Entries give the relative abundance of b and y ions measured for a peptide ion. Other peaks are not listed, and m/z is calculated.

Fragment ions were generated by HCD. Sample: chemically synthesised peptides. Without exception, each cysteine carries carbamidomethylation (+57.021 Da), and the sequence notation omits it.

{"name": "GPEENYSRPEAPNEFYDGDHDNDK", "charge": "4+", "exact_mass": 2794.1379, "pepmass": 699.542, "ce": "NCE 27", "peakList": [[147.113,18,"y_1"],[155.081,88,"b_2"],[262.140,5,"y_2"],[284.124,52,"b_3"],[314.638,17,"y_5++"],[372.151,1,"y_6++"],[376.183,19,"y_3"],[400.662,51,"y_7++"],[413.167,23,"b_4"],[458.176,14,"y_8++"],[467.207,8,"b_8++"],[490.192,3,"y_12+++"],[491.210,12,"y_4"],[522.543,23,"y_13+++"],[527.210,8,"b_5"],[539.707,32,"y_9++"],[546.222,1,"y_14+++"],[580.254,8,"b_10++"],[613.241,27,"y_10++"],[615.773,19,"b_11++"],[621.587,10,"y_16+++"],[628.269,19,"y_5"],[664.299,3,"b_12++"],[673.621,13,"y_17+++"],[677.763,9,"y_11++"],[690.273,6,"b_6"],[702.631,60,"y_18+++"],[721.321,17,"b_13++"],[734.784,8,"y_12++"],[743.295,6,"y_6"],[756.986,65,"y_19+++"],[783.311,55,"y_13++"],[785.842,39,"b_14++"],[795.000,84,"y_20+++"],[800.317,39,"y_7"],[807.328,3,"b_21+++"],[818.829,13,"y_14++"],[838.014,100,"y_21+++"],[845.342,6,"b_22+++"],[859.376,13,"b_15++"],[881.029,86,"y_22+++"],[883.685,4,"b_23+++"],[913.379,3,"y_23+++"],[915.344,69,"y_8"],[931.877,22,"y_16++"],[933.406,9,"b_8"],[998.421,3,"b_17++"],[1030.459,3,"b_9"],[1053.443,6,"y_18++"],[1078.407,56,"y_9"],[1084.446,3,"b_19++"],[1134.975,6,"y_19++"],[1159.501,8,"b_10"],[1191.997,4,"y_20++"],[1225.476,17,"y_10"],[1230.539,12,"b_11"],[1354.518,4,"y_11"],[1468.561,4,"y_12"],[1565.614,3,"y_13"]]}

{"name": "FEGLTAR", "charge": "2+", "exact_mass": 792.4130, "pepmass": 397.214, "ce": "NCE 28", "peakList": [[246.156,2,"y_2"],[277.118,10,"b_2"],[334.140,3,"b_3"],[347.204,8,"y_3"],[460.288,5,"y_4"],[517.309,100,"y_5"],[646.352,38,"y_6"]]}

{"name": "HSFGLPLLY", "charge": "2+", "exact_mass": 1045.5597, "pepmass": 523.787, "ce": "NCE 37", "peakList": [[182.081,28,"y_1"],[225.098,13,"b_2"],[295.165,12,"y_2"],[320.166,5,"b_6++"],[372.167,4,"b_3"],[429.188,13,"b_4"],[542.272,100,"b_5"],[639.325,13,"b_6"],[752.409,31,"b_7"],[865.493,2,"b_8"]]}

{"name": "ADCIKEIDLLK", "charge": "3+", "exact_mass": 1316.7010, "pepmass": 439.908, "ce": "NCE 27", "peakList": [[147.113,21,"y_1"],[187.071,16,"b_2"],[260.197,11,"y_2"],[347.102,10,"b_3"],[359.165,2,"b_6++"],[373.281,14,"y_3"],[429.768,10,"y_7++"],[486.310,8,"y_8++"],[488.308,17,"y_4"],[566.326,65,"y_9++"],[601.392,10,"y_5"],[623.839,100,"y_10++"],[717.324,7,"b_6"],[730.435,18,"y_6"],[858.529,17,"y_7"],[945.435,3,"b_8"],[971.614,4,"y_8"],[1058.519,2,"b_9"]]}

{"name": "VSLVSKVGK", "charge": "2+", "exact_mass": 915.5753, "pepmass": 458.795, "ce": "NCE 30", "peakList": [[147.113,5,"y_1"],[187.108,43,"b_2"],[204.134,10,"y_2"],[300.192,17,"b_3"],[303.203,19,"y_3"],[309.203,7,"y_6++"],[365.745,26,"y_7++"],[399.260,3,"b_4"],[409.261,36,"y_8++"],[431.298,11,"y_4"],[518.330,94,"y_5"],[614.387,13,"b_6"],[617.398,100,"y_6"],[713.456,3,"b_7"],[730.482,66,"y_7"],[817.514,72,"y_8"]]}

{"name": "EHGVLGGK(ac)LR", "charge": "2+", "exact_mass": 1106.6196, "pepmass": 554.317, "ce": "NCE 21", "peakList": [[175.119,5,"y_1"],[267.109,63,"b_2"],[288.203,2,"y_2"],[324.130,10,"b_3"],[423.199,35,"b_4"],[489.796,26,"y_9++"],[515.330,11,"y_4"],[572.352,74,"y_5"],[593.304,5,"b_6"],[685.436,74,"y_6"],[784.504,12,"y_7"],[820.431,1,"b_8"],[841.525,100,"y_8"],[933.515,2,"b_9"]]}

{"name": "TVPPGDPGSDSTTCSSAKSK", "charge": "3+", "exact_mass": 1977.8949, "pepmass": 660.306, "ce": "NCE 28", "peakList": [[201.123,17,"b_2"],[528.753,9,"y_10++"],[607.341,9,"y_6"],[706.820,26,"y_14++"],[767.372,13,"y_7"],[841.370,30,"y_17++"],[868.419,9,"y_8"],[889.897,100,"y_18++"]]}

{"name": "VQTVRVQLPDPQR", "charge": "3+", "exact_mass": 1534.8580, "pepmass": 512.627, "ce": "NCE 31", "peakList": [[175.119,15,"y_1"],[228.134,24,"b_2"],[306.659,11,"y_5++"],[329.182,2,"b_3"],[363.201,9,"y_6++"],[400.230,96,"y_3"],[406.243,2,"b_7++"],[515.257,2,"y_4"],[554.815,4,"y_9++"],[584.352,7,"b_5"],[604.349,9,"y_10++"],[612.310,28,"y_5"],[654.873,100,"y_11++"],[718.902,24,"y_12++"],[725.394,22,"y_6"],[811.478,7,"b_7"],[924.562,4,"b_8"]]}

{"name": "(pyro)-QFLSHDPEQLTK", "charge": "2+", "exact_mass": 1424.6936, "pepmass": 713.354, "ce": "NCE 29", "peakList": [[147.113,25,"y_1"],[248.160,48,"y_2"],[259.108,1,"b_2"],[361.245,19,"y_3"],[372.192,10,"b_3"],[404.685,3,"b_7++"],[459.224,7,"b_4"],[469.206,7,"b_8++"],[484.246,38,"y_8++"],[489.303,12,"y_4"],[527.762,37,"y_9++"],[533.235,7,"b_9++"],[584.304,12,"y_10++"],[589.777,2,"b_10++"],[596.283,18,"b_5"],[618.346,2,"y_5"],[640.301,9,"b_11++"],[711.310,96,"b_6"],[715.398,100,"y_6"],[808.362,3,"b_7"],[830.425,43,"y_7"],[937.405,24,"b_8"],[967.484,20,"y_8"],[1054.516,14,"y_9"],[1065.464,37,"b_9"],[1178.548,25,"b_10"],[1279.595,7,"b_11"]]}

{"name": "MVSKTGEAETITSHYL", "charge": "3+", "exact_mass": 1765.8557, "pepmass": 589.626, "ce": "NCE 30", "peakList": [[132.102,58,"y_1"],[231.116,42,"b_2"],[295.165,12,"y_2"],[402.700,7,"b_8++"],[432.224,35,"y_3"],[467.221,11,"b_9++"],[517.745,14,"b_10++"],[519.256,28,"y_4"],[574.287,28,"b_11++"],[620.304,100,"y_5"],[725.365,9,"y_13++"],[733.388,47,"y_6"],[768.881,53,"y_14++"],[804.392,30,"b_8"],[818.388,21,"b_15++"],[834.436,45,"y_7"],[933.435,29,"b_9"],[963.478,13,"y_8"],[1034.482,19,"b_10"]]}